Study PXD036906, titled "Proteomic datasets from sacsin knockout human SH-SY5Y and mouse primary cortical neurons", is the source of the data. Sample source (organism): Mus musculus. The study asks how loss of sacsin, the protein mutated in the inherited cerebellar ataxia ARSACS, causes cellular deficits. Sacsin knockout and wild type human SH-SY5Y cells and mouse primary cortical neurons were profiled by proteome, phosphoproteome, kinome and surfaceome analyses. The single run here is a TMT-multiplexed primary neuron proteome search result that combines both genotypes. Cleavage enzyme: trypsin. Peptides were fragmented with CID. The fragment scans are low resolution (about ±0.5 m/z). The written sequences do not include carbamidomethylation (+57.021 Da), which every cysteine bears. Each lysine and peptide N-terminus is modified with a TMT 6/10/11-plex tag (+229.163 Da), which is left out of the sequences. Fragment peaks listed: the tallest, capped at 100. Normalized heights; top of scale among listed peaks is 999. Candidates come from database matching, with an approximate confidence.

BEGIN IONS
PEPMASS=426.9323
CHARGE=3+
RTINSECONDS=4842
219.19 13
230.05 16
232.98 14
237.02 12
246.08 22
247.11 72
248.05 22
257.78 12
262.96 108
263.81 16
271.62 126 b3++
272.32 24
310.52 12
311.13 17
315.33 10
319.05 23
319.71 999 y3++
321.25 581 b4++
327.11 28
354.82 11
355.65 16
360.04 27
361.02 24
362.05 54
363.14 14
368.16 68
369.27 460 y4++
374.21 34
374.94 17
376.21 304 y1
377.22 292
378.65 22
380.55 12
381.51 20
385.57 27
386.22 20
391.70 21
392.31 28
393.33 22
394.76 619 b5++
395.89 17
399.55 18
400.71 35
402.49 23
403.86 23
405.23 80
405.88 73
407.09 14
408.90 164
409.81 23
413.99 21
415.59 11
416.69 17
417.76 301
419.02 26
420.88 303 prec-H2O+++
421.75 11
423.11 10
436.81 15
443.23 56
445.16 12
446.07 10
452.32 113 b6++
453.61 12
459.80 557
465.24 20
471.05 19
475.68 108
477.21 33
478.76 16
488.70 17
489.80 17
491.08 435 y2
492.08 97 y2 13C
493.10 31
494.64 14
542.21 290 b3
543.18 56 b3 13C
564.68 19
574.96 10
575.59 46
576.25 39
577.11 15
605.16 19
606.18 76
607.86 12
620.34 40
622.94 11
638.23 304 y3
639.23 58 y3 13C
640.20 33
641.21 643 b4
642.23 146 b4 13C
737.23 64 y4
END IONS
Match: NVVVFDK
Estimated probability: 98%
Other candidates: none found
Mods: only the fixed ones
Formula: C54[13C]8H101N11[15N]2O15
Error: +0.1 ppm
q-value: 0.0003
Species: Mus musculus
Neutral mass: 1277.775 Da
Residues whose order the peaks leave open: N1-V3